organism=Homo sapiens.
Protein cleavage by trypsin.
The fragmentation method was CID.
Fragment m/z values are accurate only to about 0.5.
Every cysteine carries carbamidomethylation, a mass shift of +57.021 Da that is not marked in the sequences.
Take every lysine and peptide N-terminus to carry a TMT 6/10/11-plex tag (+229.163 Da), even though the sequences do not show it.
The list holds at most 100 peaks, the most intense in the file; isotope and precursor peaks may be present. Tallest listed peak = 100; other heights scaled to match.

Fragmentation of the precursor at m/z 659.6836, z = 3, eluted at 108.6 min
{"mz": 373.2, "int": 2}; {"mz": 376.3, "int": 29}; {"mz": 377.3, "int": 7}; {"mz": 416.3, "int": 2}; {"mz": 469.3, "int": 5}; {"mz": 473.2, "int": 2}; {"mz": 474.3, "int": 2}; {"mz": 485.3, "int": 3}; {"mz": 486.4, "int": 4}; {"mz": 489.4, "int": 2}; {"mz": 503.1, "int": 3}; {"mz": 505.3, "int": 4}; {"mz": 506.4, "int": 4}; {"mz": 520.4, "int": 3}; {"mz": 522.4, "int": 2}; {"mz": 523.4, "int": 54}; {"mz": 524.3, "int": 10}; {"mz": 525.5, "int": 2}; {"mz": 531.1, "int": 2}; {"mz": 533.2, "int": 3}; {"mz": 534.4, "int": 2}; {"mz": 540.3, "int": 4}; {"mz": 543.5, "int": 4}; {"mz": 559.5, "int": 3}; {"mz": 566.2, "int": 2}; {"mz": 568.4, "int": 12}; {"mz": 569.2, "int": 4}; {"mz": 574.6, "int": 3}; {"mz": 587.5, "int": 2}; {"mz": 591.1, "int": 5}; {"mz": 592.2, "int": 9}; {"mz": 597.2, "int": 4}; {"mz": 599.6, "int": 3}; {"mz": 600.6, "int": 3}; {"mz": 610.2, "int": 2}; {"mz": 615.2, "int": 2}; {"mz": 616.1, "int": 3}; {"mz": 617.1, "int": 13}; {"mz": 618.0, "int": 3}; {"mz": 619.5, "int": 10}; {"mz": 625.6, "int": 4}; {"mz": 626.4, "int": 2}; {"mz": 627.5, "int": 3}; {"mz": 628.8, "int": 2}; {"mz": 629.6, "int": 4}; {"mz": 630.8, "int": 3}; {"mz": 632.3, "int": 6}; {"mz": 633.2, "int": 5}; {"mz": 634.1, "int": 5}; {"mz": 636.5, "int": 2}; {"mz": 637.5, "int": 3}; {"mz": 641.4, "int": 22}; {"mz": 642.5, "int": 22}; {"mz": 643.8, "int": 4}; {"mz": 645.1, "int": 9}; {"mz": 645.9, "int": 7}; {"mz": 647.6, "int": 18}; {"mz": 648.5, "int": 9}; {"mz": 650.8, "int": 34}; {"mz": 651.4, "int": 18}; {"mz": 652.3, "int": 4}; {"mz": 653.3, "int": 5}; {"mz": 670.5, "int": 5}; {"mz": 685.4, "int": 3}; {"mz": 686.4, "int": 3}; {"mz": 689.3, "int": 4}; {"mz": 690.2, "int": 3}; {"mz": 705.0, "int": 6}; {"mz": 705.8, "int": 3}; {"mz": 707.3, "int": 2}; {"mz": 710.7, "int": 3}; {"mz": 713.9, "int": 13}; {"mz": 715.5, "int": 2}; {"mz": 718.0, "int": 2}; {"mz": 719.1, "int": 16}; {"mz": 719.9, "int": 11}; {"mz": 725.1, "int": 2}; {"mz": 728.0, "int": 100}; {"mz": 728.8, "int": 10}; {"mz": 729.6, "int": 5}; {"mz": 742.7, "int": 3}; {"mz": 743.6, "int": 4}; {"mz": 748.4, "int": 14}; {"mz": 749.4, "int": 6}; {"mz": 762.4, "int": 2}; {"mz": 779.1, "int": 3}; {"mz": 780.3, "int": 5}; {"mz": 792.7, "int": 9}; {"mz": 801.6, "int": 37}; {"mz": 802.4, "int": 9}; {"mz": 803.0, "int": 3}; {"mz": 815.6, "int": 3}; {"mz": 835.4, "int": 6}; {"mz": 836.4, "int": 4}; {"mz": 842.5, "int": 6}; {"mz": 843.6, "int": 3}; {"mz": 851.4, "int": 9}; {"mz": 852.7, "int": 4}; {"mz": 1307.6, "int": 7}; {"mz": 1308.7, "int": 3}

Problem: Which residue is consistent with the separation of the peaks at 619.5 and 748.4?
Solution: The residue mass of glutamate (E) is 129.0, which matches the gap of 128.9.

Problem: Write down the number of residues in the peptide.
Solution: Peptide length = 13 residues.

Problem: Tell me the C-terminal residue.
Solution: Lysine, i.e. K.

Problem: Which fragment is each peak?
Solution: y(1) at 376.3, y(2) at 523.4, y(3) at 670.5, y(5) at 842.5, b(3) at 619.5, b(4) at 748.4, b(5) at 835.4, b(8)²⁺ at 568.4, b(10) at 1307.6, b(11)²⁺ at 728.0, b(12)²⁺ at 801.6, b(9)-H2O²⁺ at 617.1, b(11)-H2O²⁺ at 719.1, b(12)-H2O²⁺ or y(12)²⁺ at 792.7, y(1) iso1 at 377.3, y(2) iso1 at 524.3, b(4) iso1 at 749.4, y(5) iso1 at 843.6, b(10) iso1 at 1308.7

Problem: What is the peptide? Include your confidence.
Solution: YLIESGNEDGFFK
How sure: confident

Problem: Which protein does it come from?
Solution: Fibrillin-1 (FBN1, P35555), residues 2793 to 2805.

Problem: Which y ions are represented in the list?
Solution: y1, y2, y3 and y5.

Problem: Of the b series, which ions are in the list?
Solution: b3, b4, b5, b8, b10, b11 and b12.